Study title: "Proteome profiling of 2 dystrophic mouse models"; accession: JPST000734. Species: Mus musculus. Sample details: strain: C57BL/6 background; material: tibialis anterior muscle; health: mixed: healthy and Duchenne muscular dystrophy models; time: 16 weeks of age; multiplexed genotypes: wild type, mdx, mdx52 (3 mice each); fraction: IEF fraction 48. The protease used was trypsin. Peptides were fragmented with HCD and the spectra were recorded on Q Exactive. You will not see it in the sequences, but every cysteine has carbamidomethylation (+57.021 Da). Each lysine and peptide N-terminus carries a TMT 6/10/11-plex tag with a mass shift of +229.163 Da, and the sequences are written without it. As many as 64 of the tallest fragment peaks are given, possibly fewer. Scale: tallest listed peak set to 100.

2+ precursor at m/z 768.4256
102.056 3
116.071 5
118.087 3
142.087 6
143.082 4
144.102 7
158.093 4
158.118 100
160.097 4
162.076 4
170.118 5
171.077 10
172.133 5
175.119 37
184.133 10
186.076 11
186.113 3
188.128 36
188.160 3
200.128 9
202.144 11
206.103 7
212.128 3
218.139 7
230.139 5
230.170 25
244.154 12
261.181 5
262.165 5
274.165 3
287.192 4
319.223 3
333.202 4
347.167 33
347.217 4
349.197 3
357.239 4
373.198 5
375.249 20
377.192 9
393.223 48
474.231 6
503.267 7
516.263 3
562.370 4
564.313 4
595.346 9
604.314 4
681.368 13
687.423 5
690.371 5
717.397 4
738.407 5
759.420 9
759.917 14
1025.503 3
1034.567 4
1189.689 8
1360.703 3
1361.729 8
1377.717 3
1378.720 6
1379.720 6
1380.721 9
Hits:
  GSETLKDGDR (confidence 0.98)
Modified residues: only the fixed ones
Molecular formula: C58[13C]8H112N16[15N]2O23
Calculated monoisotopic mass: 1534.8357 Da
Mass error: +0.6 ppm
Explained intensity: 29%
Bonds covered: 6 of 9
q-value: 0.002
From protein: Obscurin (Obscn, A2AAJ9)
Observed mass: 1534.837 Da
Residues whose order the peaks leave open: S2-E3, K6-D7, G8-D9
Assignments: imm(E) (102.056), y1-17 (158.093), y1 (175.119), intact tag (230.170), b1 (287.192), y3 (347.167), b3 (503.267), b7^2 (595.346), b4 (604.314), b9^2 (681.368), int. TLKD (687.423), b5 (717.397), parent-18^2 (759.420), parent-17^2 (759.917), b7 (1189.689), b9 (1361.729)